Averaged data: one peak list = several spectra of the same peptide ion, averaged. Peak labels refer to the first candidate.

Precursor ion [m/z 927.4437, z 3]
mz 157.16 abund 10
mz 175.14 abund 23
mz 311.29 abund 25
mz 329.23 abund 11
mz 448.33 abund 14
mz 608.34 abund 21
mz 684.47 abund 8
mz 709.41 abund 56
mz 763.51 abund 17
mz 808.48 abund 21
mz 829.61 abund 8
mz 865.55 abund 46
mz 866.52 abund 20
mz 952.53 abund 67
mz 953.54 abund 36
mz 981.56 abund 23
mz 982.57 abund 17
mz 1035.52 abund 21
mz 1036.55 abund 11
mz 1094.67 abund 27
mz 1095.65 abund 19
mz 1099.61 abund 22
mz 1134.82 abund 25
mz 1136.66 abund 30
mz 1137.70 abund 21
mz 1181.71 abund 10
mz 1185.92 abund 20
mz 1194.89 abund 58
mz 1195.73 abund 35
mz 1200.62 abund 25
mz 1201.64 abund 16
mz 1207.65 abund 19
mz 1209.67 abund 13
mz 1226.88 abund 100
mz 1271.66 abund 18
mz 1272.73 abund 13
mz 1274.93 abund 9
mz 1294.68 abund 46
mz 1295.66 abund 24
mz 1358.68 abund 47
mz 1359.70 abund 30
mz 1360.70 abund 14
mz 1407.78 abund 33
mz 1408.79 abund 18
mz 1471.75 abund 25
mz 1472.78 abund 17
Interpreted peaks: 175.14 = y1 +R, 448.33 = y3 +C[Carbamidomethyl]L, 608.34 = y4 +C[Carbamidomethyl], 709.41 = y5 +T, 808.48 = y6 +V, 865.55 = y7 +G, 952.53 = y8 +S, 1099.61 = y9 +M[Oxidation], 1200.62 = y10 +T, 1271.66 = y11 +A, 1358.68 = y12 +S, 1471.75 = y13 +I, 1134.82 = y20^2, 1226.88 = y22^2 +PS, 329.23 = b3 +LTN, 157.16 = y1-H2O, 1274.93 = y23-H2O^2, 311.29 = b3-H2O, 1294.68 = b24-H2O^2, 866.52 = y7+i, 953.54 = y8+i, 1201.64 = y10+i, 1272.73 = y11+i, 1359.70 = y12+i, 1472.78 = y13+i
Candidate: LTNPSFGDLNHLISATM[Oxidation]SGVTC[Carbamidomethyl]C[Carbamidomethyl]LR (99%)
Share of listed intensity explained: 62% | Residues the ladder does not order: L1-N3, P4-S5, F6-L12, C23-L24

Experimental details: The sample under study is from Zea mays. Precursors were fragmented using HCD. Fragments were measured at unit resolution, so match them within 0.5 m/z.